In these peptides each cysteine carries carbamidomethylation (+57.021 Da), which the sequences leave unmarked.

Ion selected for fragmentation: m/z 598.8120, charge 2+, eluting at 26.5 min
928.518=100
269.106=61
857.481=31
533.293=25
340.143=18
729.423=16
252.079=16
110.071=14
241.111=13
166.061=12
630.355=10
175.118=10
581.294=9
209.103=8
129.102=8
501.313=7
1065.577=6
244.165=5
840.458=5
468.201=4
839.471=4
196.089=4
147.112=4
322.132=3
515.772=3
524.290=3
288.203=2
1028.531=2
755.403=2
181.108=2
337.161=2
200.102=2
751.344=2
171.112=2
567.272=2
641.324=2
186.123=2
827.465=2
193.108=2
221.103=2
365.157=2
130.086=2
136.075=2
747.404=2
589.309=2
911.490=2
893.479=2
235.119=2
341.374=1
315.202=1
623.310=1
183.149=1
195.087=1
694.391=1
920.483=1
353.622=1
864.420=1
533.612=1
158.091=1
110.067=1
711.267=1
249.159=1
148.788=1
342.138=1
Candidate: MHAQVENVLR, very strong, 99%
Modifications: none | Formula: C50H85N17O15S | Calculated mass: 1195.6132 Da | Mass error: -3.1 ppm | Explained intensity: 76% | Cleavages seen: 8 of 9 | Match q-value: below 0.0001 | Source protein: histidine kinase (Fjoh_3461, A5FE88) | Protein positions: 354-363 | Organism: Flavobacterium johnsoniae
Peak identities:
m/z 110.071: imm(H)
m/z 158.091: y1-NH3
m/z 175.118: y1
m/z 181.108: internal HA-CO
m/z 200.102: internal AQ
m/z 209.103: internal HA
m/z 241.111: a2
m/z 269.106: b2
m/z 288.203: y2
m/z 322.132: b3-H2O
m/z 337.161: internal HAQ
m/z 340.143: b3
m/z 468.201: b4
m/z 501.313: y4
m/z 524.290: y9-H2O^2+
m/z 533.293: y9^2+
m/z 567.272: b5
m/z 630.355: y5
m/z 729.423: y6
m/z 839.471: y7-H2O
m/z 840.458: y7-NH3
m/z 857.481: y7
m/z 911.490: y8-NH3
m/z 928.518: y8
m/z 1065.577: y9

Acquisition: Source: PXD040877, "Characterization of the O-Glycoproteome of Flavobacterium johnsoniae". The sample was obtained from Flavobacterium johnsoniae UW101. Proteolytic enzyme: trypsin. Which instrument? Orbitrap Fusion Lumos.